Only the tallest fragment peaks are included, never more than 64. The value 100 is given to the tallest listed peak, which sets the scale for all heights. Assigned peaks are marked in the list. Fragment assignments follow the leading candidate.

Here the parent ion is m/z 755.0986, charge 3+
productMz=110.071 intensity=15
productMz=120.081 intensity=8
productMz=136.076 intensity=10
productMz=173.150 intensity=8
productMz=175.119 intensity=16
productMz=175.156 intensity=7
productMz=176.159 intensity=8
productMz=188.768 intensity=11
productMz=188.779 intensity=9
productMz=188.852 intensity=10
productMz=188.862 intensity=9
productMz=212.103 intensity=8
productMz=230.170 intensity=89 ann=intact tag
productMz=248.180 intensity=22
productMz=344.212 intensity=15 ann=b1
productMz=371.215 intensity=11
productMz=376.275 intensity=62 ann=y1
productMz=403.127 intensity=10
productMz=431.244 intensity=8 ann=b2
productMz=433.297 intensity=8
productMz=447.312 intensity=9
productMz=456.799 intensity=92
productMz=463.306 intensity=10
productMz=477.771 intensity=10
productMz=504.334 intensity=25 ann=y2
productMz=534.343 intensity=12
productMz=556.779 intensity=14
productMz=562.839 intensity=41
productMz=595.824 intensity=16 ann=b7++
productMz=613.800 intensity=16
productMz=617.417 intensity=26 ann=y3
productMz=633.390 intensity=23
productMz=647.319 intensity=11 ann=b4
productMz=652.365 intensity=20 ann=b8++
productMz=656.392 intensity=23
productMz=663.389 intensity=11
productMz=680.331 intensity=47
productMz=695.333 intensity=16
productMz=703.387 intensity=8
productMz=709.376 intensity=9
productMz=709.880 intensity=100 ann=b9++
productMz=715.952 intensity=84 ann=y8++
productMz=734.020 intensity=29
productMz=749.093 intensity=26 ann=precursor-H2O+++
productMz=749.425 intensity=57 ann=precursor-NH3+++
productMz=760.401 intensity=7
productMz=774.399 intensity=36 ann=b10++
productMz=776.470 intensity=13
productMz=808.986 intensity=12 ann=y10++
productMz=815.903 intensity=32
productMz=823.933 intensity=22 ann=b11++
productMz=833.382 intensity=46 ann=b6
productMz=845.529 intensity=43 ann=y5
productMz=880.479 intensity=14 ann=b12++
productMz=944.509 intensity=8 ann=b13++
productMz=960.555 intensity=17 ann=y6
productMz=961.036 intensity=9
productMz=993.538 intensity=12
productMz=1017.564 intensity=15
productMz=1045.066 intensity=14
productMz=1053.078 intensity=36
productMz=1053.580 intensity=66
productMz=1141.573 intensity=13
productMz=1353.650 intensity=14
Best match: [+229.1629]-NSSEADK[+229.1629]LDEVLQK[+229.1629] - near certain
Mods: a TMT 6/10/11-plex tag on the N-terminus, a TMT 6/10/11-plex tag on K7 and a TMT 6/10/11-plex tag on K14
Chemical formula: C89[13C]12H170N21[15N]3O33
Theoretical neutral mass: 2262.2676 Da
Explained intensity: 49%
Backbone bonds with an ion: 11 of 13
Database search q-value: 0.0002
Source protein: Elongation factor G (fusA, A0A6P1ZMF2)
Residues: 418-431

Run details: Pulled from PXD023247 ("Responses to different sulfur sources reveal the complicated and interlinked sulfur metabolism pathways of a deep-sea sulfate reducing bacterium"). Species sampled: Oceanidesulfovibrio marinus. Conditions of this sample: run type: fraction series; strain: CS1; material: cells. The enzyme used for digestion was trypsin. Note that the data were acquired on Q Exactive Plus with HCD fragmentation.